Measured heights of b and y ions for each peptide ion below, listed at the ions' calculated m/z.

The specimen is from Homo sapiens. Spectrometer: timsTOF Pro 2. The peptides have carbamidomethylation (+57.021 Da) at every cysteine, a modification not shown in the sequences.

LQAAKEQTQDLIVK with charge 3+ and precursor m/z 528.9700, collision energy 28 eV
359.265,365 y3
384.224,626 b4
587.376,336 y5
601.343,559 y10^2
672.380,537 y12^2
715.435,999 y6
816.483,388 y7
944.541,313 y8
1073.584,343 y9

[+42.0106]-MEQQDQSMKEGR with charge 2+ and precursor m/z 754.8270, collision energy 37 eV
232.140,977 y2
303.101,503 b2
361.183,676 y3
431.159,999 b3
489.278,406 y4
559.218,691 b4
620.318,315 y5
674.245,586 b5
707.350,421 y6
835.409,706 y7
889.336,466 b7
950.436,683 y8
1078.495,330 y9
1206.553,360 y10
1335.596,353 y11

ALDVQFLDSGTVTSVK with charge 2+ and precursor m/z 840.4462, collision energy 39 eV
300.155,366 b3
333.213,322 y3
399.224,639 b4
434.261,606 y4
527.282,328 b5
533.329,453 y5
634.377,240 y6
674.351,715 b6
691.398,235 y7
778.430,513 y8
787.435,229 b7
893.457,999 y9
902.462,382 b8
989.494,497 b9
1006.542,284 y10
1147.563,251 b11
1153.610,437 y11
1246.631,328 b12
1281.668,459 y12
1380.737,49 y13
1495.764,202 y14

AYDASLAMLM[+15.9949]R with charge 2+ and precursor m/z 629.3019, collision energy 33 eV
235.108,362 b2
322.154,758 y2
350.135,939 b3
421.172,319 b4
435.238,672 y3
508.204,586 b5
566.279,655 y4
621.288,448 b6
637.316,999 y5
692.325,680 b7
750.400,103 y6
837.432,801 y7
908.469,86 y8
1023.496,465 y9
1186.559,542 y10

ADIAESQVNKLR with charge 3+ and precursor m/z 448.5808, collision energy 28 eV
288.203,454 y2
371.193,265 b4
379.238,203 y6^2
416.298,524 y3
422.754,545 y7^2
522.793,601 y9^2
530.341,999 y4
579.336,789 y10^2
629.409,713 y5
636.849,678 y11^2
757.468,713 y6
844.500,531 y7
973.543,657 y8
1044.580,140 y9

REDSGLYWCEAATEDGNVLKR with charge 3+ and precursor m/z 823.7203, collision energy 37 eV
286.151,210 b2
303.214,169 y2
343.719,95 y6^2
401.178,246 b3
401.233,182 y7^2
411.193,159 b7^2
416.298,163 y3
465.754,262 y8^2
488.210,186 b4
504.233,273 b8^2
515.366,250 y4
516.278,235 y9^2
545.231,190 b5
551.796,195 y10^2
584.248,195 b9^2
587.315,267 y11^2
629.409,93 y5
648.769,320 b10^2
651.836,173 y12^2
658.315,841 b6
684.288,313 b11^2
686.431,398 y6
719.806,112 b12^2
731.851,243 y13^2
770.330,178 b13^2
801.458,624 y7
821.379,999 b7
824.891,243 y14^2
892.365,176 b15^2
906.423,123 y15^2
920.876,99 b16^2
930.500,282 y8
977.897,27 b17^2
1007.458,313 b8
1027.431,157 b18^2
1031.548,648 y9
1034.991,100 y18^2
1092.505,125 y19^2
1102.585,224 y10
1157.026,167 y20^2
1167.489,188 b9
1173.622,190 y11
1296.531,180 b10
1302.665,59 y12
1367.568,104 b11
1438.606,83 b12
1462.695,87 y13
1539.653,89 b13
1648.775,53 y14

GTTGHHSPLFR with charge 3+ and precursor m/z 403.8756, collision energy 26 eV
317.146,537 b4
435.271,301 y3
526.275,311 y9^2
532.324,859 y4
619.356,763 y5
756.415,999 y6

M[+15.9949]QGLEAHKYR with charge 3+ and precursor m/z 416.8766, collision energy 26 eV
233.642,602 y3^2
276.101,360 b2
302.172,698 y4^2
337.690,691 y5^2
338.182,940 y2
458.754,338 y7^2
466.277,999 y3
487.264,757 y8^2
603.336,382 y4
674.373,521 y5
803.416,573 y6
916.500,66 y7

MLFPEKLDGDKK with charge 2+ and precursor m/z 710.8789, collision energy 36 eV
245.132,390 b2
275.208,567 y2
392.200,489 b3
447.256,439 y4
562.283,539 y5
618.296,999 b5
675.367,559 y6
803.462,383 y7
859.475,496 b7
974.502,198 b8
1029.557,553 y9
1031.523,354 b9
1146.550,298 b10
1176.626,369 y10
1274.645,290 b11

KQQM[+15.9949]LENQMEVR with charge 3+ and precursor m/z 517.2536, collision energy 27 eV
257.161,495 b2
274.187,428 y2
385.219,761 b3
403.230,999 y3
532.255,552 b4
534.270,552 y4
645.339,647 b5
647.300,676 y10^2
662.329,657 y5
774.381,571 b6
776.372,847 y6
888.424,856 b7
1016.483,457 b8